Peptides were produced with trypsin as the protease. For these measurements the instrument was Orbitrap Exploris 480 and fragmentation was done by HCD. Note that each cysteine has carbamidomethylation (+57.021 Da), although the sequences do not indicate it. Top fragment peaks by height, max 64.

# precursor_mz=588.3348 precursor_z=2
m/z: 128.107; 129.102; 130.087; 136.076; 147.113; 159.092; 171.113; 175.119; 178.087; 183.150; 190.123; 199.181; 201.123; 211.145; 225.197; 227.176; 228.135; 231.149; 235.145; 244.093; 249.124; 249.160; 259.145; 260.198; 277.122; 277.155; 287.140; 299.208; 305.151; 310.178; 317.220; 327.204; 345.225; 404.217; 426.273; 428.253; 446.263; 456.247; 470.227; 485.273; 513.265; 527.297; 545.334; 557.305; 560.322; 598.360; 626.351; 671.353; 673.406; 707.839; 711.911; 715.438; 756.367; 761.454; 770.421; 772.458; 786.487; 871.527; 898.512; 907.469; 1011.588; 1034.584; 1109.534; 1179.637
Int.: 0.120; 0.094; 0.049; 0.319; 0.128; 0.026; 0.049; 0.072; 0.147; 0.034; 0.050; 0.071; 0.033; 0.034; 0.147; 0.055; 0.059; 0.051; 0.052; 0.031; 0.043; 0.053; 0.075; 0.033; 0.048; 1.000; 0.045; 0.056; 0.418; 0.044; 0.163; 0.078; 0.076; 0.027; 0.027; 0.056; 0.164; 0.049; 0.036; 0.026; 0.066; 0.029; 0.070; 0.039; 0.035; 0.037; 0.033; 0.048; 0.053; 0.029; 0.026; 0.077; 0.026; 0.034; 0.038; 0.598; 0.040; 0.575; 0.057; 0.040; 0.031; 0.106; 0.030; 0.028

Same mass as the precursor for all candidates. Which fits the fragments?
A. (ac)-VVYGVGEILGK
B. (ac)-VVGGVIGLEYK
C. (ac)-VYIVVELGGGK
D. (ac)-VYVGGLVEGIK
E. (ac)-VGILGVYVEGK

D. Matching the b and y ions to the spectrum gives 6 for A, 3 for B, 4 for C, 11 for D and 2 for E.

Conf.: 85%
Marked peaks:
  147.113 y1
  260.198 y2
  317.220 y3
  446.263 y4
  545.334 y5
  715.438 y7
  772.458 y8
  871.527 y9
  1034.584 y10
  305.151 b2
  404.217 b3
  129.102 y1-H2O
  130.087 y1-NH3
  299.208 y3-H2O
  428.253 y4-H2O
  287.140 b2-H2O
  277.155 a2
  171.113 internal GL
  228.135 internal GGL
  327.204 internal VGGL
  136.076 immonium Y